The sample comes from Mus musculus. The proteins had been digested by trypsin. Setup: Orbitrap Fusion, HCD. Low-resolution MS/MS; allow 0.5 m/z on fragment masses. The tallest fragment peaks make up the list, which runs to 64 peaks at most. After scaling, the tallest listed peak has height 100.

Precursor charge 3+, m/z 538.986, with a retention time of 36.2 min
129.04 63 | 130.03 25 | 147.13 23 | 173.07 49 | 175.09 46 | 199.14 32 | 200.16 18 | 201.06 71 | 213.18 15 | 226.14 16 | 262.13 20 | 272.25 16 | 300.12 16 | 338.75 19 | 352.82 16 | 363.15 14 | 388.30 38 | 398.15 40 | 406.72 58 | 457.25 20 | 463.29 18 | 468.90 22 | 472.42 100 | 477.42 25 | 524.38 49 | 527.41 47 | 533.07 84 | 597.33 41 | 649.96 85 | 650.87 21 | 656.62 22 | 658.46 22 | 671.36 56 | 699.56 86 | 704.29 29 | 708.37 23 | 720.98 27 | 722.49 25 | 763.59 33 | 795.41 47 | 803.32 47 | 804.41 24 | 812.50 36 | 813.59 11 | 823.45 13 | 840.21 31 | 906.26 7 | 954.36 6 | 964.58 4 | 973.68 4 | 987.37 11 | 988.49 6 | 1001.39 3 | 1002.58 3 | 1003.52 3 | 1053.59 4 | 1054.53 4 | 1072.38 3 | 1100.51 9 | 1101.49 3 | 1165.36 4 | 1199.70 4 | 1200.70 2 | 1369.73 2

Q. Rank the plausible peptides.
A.
1. AEVTRFVPTALRVR: very high

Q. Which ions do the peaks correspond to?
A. 173.07 is a2+ | 175.09 is y1+ | 201.06 is b2+ | 272.25 is y4++ or a3+ | 300.12 is b3+ | 352.82 is b6++ | 406.72 is y7++ | 472.42 is y12+++ | 533.07 is p-H2O+++ | 597.33 is y5-NH3+ | 658.46 is y11++ | 671.36 is b12++ | 704.29 is b6+ | 708.37 is y12++ | 720.98 is b13++ | 803.32 is b7+ | 804.41 is b7+ M+1 | 812.50 is y7+ | 813.59 is y7+ M+1 | 1001.39 is b9+ | 1054.53 is b10-H2O+

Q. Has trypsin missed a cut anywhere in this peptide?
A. Count: 2. Location: after R5 and R12.